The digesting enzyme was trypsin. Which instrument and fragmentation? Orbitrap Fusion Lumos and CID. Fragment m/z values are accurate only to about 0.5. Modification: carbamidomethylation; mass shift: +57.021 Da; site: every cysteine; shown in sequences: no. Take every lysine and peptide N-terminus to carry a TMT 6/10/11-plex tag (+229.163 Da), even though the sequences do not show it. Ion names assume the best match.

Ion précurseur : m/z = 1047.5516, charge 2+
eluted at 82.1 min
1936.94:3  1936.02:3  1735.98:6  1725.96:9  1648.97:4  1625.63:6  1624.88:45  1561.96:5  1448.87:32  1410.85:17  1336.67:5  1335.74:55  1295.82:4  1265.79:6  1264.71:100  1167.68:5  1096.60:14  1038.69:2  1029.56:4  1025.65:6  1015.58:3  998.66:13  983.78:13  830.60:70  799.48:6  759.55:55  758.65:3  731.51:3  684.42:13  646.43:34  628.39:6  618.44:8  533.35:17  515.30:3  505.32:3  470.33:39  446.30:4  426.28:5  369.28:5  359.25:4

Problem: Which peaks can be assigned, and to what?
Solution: 369.28 (y3 +PPR) | 470.33 (y4 +T) | 684.42 (y6 +VD) | 799.48 (y7 +D) | 1096.60 (y10 +PAE) | 1167.68 (y11 +A) | 1264.71 (y12 +P) | 1335.74 (y13 +A) | 1448.87 (y14 +I) | 1561.96 (y15 +I) | 1648.97 (y16 +S) | 1735.98 (y17 +S) | 359.25 (b1 +E) | 446.30 (b2 +S) | 533.35 (b3 +S) | 646.43 (b4 +I) | 759.55 (b5 +I) | 830.60 (b6 +A) | 998.66 (b8 +PA) | 1295.82 (b11 +PAE) | 1410.85 (b12 +D) | 1624.88 (b14 +VD) | 1725.96 (b15 +T) | 515.30 (b3-H2O) | 628.39 (b4-H2O) | 505.32 (a3) | 618.44 (a4) | 731.51 (a5) | 1038.69 (prec-H2O 2+) | 1265.79 (y12 13C) | 1336.67 (y13 13C)

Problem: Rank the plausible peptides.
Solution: ESSIIAPAPAEDVDTPPR - 99%

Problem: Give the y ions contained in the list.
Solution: y3, y4, y6, y7, y10, y11, y12, y13, y14, y15, y16 and y17.

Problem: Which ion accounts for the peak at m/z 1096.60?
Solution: The m/z 1096.60 peak is y10, meaning the last 10 residues (PAEDVDTPPR), charge 1+.

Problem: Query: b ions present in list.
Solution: b1, b2, b3, b4, b5, b6, b8, b11, b12, b14 and b15.

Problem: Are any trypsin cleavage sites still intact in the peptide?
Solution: Missed cleavages: none.